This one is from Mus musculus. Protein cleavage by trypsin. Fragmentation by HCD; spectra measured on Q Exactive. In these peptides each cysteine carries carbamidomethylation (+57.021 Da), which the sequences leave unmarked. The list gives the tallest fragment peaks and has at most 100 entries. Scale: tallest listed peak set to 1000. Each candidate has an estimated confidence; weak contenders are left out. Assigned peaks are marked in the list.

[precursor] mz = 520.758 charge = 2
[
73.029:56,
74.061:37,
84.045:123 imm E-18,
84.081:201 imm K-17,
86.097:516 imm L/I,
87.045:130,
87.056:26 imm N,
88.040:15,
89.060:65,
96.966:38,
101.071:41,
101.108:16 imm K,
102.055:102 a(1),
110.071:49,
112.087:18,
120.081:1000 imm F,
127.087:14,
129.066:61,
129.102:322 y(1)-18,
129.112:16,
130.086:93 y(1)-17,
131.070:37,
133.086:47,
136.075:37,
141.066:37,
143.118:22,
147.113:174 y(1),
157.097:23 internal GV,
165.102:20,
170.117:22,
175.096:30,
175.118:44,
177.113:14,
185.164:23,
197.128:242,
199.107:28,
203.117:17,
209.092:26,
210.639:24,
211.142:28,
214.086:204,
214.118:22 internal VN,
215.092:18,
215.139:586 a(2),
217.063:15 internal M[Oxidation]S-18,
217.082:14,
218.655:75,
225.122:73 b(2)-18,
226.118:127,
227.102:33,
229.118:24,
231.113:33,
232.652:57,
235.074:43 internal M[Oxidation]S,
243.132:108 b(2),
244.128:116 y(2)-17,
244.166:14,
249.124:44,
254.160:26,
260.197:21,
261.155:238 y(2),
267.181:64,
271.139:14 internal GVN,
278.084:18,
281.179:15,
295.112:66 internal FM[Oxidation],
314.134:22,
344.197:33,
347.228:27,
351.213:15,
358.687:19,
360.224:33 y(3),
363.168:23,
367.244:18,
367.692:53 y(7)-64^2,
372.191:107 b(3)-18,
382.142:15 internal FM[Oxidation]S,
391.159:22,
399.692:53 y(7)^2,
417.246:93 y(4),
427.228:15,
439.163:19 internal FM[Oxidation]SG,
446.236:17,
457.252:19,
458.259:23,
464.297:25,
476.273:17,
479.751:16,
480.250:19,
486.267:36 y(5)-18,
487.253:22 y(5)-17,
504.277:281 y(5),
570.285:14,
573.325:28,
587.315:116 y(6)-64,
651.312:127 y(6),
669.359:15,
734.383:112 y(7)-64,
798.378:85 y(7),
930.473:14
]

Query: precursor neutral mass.
Neutral mass: 1039.501 Da; formula: (m/z − 1.00728) × 2.

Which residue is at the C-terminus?
K = lysine.

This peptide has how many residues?
9 amino acid residues.

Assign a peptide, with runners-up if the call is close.
ELFM[Oxidation]SGVNK (0.99)

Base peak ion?
m/z 120.081: imm F, the immonium ion of phenylalanine.

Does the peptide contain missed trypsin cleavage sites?
Missed cleavages: none.

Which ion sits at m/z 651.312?
That peak, m/z 651.312, is y(6): the last 6 residues (MSGVNK), charge 1+.

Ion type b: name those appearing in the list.
b2.